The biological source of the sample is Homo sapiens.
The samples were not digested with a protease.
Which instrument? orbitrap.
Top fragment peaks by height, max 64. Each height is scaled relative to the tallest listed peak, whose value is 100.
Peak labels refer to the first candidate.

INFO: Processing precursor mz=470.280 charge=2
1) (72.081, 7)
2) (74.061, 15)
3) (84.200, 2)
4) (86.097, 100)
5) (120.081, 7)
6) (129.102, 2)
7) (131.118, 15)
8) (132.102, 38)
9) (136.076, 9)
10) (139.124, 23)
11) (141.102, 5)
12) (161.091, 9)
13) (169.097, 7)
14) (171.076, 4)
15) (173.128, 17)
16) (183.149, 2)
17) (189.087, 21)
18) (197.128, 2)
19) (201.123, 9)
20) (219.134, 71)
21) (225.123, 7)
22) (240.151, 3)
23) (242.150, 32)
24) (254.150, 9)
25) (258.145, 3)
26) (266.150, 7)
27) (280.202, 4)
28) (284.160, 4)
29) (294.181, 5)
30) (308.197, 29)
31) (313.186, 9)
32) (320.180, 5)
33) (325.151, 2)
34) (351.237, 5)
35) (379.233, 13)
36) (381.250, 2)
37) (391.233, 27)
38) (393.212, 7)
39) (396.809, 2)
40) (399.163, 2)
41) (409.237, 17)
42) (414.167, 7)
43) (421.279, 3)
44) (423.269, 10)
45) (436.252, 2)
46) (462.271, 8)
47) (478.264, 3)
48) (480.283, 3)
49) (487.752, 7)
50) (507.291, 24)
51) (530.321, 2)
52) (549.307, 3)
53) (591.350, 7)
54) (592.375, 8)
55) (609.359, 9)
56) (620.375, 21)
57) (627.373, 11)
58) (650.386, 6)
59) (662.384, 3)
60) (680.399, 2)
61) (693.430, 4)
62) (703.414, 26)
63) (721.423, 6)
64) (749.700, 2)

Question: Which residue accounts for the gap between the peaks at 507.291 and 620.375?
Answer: It works out to 113.084, which fits leucine or isoleucine (L/I) (residue mass 113.084).

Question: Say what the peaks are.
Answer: imm. T at 74.061, imm. L/I at 86.097, y1 at 132.102, internal-AP-CO at 141.102, internal-TS-CO at 161.091, internal-AP at 169.097, internal-TS-H2O at 171.076, internal-TS at 189.087, y2-H2O at 201.123, y2 at 219.134, b2-NH3 at 225.123, b2 at 242.150, internal-APP at 266.150, internal-PPL at 308.197, b3 at 313.186, y3 at 320.180, internal-APPL at 379.233, b4-NH3 at 393.212, b5 at 507.291, y5 at 530.321, y6-H2O at 609.359, b6 at 620.375, y6 at 627.373, y7-H2O at 680.399, a7 at 693.430, b7-H2O at 703.414, b7 at 721.423

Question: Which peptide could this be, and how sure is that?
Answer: LQAPPLTSL (prob. 0.99)

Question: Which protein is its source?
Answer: Cytoplasmic dynein 2 intermediate chain 2 (DYNC2I2, Q96EX3), residues 423 to 431.

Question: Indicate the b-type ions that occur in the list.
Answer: b2, b3, b5, b6 and b7.

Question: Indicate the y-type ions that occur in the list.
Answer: y1, y2, y3, y5 and y6.